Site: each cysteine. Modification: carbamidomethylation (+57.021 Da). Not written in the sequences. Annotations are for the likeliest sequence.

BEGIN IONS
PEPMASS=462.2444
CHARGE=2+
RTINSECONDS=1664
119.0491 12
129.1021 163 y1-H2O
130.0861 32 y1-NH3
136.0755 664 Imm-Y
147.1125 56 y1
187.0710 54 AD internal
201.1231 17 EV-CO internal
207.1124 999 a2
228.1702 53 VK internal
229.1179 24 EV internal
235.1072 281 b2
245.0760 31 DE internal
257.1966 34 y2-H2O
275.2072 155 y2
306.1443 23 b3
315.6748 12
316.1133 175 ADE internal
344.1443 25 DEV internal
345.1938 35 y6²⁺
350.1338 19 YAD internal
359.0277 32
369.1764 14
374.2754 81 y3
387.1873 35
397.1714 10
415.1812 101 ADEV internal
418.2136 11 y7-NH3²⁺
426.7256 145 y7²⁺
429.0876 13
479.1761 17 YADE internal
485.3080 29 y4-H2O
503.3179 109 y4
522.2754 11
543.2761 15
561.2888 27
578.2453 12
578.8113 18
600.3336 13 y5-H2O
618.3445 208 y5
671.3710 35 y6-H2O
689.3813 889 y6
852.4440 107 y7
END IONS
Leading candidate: AYADEVKK, high, 99%
Modified residues: none; Molecular formula: C41H66N10O14; Calculated mass: 922.4760 Da; Bond coverage: 7 of 7; Species: Homo sapiens; Order taken from the database: none

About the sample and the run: Taxonomy: Homo sapiens. The data were collected using HCD fragmentation.